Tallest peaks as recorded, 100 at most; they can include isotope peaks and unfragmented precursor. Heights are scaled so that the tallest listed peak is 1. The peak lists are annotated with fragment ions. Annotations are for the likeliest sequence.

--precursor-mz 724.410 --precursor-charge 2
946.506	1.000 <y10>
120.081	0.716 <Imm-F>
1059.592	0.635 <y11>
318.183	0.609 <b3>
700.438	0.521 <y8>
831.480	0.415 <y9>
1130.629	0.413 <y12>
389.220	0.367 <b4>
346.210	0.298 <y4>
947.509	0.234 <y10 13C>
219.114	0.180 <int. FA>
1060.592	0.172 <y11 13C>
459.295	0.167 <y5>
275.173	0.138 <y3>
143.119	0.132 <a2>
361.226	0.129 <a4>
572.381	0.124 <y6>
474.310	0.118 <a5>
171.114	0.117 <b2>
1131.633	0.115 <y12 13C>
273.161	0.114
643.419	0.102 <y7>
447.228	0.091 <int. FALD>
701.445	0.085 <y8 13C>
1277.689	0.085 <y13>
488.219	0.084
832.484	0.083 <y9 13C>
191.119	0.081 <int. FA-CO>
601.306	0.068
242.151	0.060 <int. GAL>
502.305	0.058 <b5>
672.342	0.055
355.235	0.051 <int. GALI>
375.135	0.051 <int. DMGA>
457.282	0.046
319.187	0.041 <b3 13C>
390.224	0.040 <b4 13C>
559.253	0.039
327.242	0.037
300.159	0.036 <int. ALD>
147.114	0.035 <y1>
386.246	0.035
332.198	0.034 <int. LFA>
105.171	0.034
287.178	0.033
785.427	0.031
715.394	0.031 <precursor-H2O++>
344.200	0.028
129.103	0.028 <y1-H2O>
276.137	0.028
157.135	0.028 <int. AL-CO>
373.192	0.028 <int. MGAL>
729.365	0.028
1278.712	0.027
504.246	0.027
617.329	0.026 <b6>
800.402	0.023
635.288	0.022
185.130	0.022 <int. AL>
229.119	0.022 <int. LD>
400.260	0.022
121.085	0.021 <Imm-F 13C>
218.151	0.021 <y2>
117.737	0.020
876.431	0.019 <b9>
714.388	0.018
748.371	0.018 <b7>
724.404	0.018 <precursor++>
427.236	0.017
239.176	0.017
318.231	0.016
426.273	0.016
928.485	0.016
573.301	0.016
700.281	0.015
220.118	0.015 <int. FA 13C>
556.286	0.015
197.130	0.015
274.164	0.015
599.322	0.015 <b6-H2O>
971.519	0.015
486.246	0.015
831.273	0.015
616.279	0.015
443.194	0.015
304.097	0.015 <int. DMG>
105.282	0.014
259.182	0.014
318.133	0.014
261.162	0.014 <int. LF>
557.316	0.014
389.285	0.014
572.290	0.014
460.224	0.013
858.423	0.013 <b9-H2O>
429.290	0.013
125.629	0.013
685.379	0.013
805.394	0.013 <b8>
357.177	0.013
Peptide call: GLFALDMGALIAGAK
Confidence: firm, 99%
Intensity explained: 87%
Bond coverage: 13 of 14
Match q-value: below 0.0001
Source protein: Chaperone protein ClpB (clpB, Q72AW6)
Protein positions: 241-255
Organism: Nitratidesulfovibrio vulgaris
Measured neutral mass: 1446.805 Da
Order not shown by the fragments: G1-L2

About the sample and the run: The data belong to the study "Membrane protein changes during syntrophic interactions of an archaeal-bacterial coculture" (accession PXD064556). The study's record names Nitratidesulfovibrio vulgaris str. Hildenborough and Methanococcus maripaludis S2. Recorded for this sample: material: whole cells; medium: CCMA medium, anaerobic, 37 °C; time: stationary phase. The proteins had been digested by trypsin. Recorded with HCD fragmentation (instrument: Orbitrap Exploris 480).